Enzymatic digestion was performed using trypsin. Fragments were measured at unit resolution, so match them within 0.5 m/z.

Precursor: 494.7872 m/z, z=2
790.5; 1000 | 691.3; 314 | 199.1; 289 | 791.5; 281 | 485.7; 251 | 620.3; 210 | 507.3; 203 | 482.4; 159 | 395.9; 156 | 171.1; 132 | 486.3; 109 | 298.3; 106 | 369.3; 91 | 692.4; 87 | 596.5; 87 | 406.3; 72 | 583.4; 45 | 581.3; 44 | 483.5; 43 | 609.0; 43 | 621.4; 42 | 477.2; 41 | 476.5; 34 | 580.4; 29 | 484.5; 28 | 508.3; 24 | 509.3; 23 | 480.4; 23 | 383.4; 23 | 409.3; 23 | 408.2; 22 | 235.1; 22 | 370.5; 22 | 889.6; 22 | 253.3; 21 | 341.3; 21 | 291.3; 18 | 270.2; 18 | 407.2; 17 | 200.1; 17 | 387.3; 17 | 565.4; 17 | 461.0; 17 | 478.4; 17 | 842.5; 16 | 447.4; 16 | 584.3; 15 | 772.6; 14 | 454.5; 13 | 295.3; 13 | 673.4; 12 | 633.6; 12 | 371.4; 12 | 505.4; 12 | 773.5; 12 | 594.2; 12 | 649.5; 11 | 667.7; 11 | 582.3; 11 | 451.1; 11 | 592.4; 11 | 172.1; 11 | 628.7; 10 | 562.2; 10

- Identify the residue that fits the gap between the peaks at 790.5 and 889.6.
  A gap of 99.1 fits valine (V), residue mass 99.1.

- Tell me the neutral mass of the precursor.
  987.560 Da. Working: subtract the proton mass 1.00728 from the m/z, then multiply by 2.

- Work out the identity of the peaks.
  y(4) 406.3, y(5) 507.3, y(6) 620.3, y(7) 691.3, y(8) 790.5, y(8)++ 395.9, y(9) 889.6, b(2) 199.1, b(3) 298.3, b(4) 369.3, b(5) 482.4, b(6) 583.4, a(2) 171.1, a(4) 341.3, prec-H2O++ 485.7, b(4) isotope 370.5, y(4) isotope 407.2, b(5) isotope 483.5, y(5) isotope 508.3, b(6) isotope 584.3, y(6) isotope 621.4, y(7) isotope 692.4, y(8) isotope 791.5

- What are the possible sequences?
  1) VVVALTDSGK (near certain)

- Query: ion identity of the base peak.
  That's y(8) at m/z 790.5, in other words the last 8 residues (VALTDSGK), charge 1+.

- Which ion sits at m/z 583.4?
  The peak at m/z 583.4 is b(6): the first 6 residues (VVVALT), charge 1+.

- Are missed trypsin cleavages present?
  No missed cleavages.

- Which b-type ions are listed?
  b2, b3, b4, b5 and b6.